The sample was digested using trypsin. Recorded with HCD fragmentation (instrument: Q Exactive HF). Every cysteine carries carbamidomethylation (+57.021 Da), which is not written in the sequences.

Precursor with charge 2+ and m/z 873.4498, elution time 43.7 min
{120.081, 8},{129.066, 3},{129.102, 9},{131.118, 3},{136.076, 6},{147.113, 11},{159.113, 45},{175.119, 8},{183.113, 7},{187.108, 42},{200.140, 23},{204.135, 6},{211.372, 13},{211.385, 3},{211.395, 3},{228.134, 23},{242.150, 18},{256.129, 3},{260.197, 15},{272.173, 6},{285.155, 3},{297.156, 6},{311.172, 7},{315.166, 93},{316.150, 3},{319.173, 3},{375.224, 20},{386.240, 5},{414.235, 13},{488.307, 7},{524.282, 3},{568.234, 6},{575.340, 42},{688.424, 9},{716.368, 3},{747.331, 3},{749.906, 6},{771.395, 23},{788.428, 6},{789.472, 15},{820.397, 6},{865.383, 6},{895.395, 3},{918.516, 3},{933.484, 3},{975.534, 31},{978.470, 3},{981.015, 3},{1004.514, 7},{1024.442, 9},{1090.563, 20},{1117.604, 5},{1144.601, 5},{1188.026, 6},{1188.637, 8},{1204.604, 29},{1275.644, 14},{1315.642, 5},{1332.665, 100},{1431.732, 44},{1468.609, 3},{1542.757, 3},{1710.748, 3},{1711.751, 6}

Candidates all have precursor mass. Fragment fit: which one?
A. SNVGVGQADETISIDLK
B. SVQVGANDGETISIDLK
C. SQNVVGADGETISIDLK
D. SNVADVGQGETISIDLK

The answer is B. The b and y ion matches total 8 for A, 18 for B, 10 for C and 9 for D.

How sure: 99%
Peak annotations: 147.113 = y1, 260.197 = y2, 375.224 = y3, 488.307 = y4, 575.340 = y5, 688.424 = y6, 789.472 = y7, 918.516 = y8, 975.534 = y9, 1090.563 = y10, 1204.604 = y11, 1275.644 = y12, 1332.665 = y13, 1431.732 = y14, 716.368 = y14 2+, 187.108 = b2, 315.166 = b3, 414.235 = b4, 129.102 = y1-H2O, 1315.642 = y13-NH3, 1542.757 = y15-NH3, 771.395 = y15-H2O 2+, 297.156 = b3-H2O, 524.282 = b6-H2O, 159.113 = a2, 386.240 = a4, 129.066 = int GA, 200.140 = int VQ-CO, 228.134 = int VQ, 285.155 = int QVG, 316.150 = int SID